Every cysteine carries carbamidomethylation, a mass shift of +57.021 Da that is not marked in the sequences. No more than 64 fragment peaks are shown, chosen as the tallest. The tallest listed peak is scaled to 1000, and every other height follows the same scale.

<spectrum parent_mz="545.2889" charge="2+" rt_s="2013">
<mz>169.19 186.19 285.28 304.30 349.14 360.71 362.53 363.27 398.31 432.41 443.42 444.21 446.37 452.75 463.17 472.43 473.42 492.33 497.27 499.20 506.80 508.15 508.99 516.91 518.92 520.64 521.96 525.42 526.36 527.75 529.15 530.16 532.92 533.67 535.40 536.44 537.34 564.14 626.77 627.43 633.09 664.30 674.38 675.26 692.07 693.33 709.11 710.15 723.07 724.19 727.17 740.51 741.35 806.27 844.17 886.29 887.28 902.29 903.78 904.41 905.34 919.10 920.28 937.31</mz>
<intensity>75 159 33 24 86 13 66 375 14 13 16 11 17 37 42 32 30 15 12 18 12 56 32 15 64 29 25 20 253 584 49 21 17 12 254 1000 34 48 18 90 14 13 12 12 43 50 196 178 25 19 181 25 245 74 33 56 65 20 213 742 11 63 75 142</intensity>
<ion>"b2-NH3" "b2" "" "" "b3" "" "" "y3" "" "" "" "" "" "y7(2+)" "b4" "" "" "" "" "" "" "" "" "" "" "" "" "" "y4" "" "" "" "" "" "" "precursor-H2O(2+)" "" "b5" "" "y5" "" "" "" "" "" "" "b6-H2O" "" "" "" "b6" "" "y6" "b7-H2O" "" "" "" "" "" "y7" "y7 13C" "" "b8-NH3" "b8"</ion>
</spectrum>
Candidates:
1. GQYNTYPIK(+6)	firm
Elemental formula: C44[13C]6H74N12O15
Theoretical neutral mass: 1088.5598 Da
Share of listed intensity explained: 61%
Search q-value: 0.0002
Source protein: Protein transport protein Sec61 subunit alpha isoform 1 (Sec61a1, P61620)
Stretches of unproven order: G1-Q2, P7-I8

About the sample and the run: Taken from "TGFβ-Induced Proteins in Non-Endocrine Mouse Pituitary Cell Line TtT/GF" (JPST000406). The biological source of the sample is Mus musculus. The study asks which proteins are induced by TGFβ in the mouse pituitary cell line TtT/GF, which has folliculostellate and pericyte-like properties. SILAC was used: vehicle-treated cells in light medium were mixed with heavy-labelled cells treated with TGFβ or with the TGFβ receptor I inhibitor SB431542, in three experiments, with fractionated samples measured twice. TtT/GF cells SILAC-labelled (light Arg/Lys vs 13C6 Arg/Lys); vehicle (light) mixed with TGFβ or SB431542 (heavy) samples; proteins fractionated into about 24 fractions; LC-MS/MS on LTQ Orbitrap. Recorded for this sample: strain: TtT/GF; material: cultured cells; silac mix: vehicle (light) and SB431542 TGFβ receptor I inhibitor (heavy); fraction: fraction 22. The proteins underwent trypsin digestion. Instrument | LTQ Orbitrap. The fragment scans are low resolution (about ±0.5 m/z).